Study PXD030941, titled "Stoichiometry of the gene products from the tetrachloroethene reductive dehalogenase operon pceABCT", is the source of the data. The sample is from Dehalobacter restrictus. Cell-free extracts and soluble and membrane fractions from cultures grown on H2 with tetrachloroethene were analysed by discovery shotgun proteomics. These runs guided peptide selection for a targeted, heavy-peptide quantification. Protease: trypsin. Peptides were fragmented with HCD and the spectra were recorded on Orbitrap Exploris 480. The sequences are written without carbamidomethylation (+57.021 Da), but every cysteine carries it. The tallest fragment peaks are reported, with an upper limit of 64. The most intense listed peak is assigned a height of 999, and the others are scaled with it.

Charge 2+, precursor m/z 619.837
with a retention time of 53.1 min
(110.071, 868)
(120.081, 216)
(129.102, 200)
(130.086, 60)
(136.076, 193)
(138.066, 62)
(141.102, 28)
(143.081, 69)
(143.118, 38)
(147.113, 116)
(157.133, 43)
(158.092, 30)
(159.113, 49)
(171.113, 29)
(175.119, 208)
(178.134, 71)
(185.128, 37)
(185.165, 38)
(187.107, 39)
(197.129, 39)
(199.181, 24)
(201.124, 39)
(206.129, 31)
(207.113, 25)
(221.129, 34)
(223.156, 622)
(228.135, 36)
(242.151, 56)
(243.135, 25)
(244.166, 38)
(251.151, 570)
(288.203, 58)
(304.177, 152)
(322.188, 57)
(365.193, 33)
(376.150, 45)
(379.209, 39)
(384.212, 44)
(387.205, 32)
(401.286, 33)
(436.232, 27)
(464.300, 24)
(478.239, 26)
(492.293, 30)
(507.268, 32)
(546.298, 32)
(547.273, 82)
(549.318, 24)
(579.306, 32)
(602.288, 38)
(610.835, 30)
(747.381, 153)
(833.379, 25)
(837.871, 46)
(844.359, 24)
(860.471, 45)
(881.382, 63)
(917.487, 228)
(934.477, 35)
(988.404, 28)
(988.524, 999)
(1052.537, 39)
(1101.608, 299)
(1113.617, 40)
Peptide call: HLAGIGCEIIR (very strong)
PTMs: only the fixed ones
Theoretical neutral mass: 1237.6601 Da
Matched intensity: 70%
Bonds covered: 9 of 10
Organism: Dehalobacter restrictus
Order not fixed by the main ion series: C7-E8
Peak annotations:
m/z 175.119: y1
m/z 288.203: y2
m/z 401.286: y3
m/z 747.381: y6
m/z 860.471: y7
m/z 917.487: y8
m/z 988.524: y9
m/z 1101.608: y10
m/z 251.151: b2
m/z 322.188: b3
m/z 379.209: b4
m/z 492.293: b5
m/z 549.318: b6
m/z 158.092: y1-NH3
m/z 365.193: y6-H2O 2+
m/z 304.177: b3-H2O
m/z 223.156: a2
m/z 464.300: a5
m/z 610.835: parent-H2O 2+
m/z 143.118: internal-GI-CO
m/z 157.133: internal-LA-CO
m/z 171.113: internal-GI
m/z 185.128: internal-LA
m/z 228.135: internal-GIG
m/z 242.151: internal-LAG
m/z 243.135: internal-EI
m/z 110.071: immonium H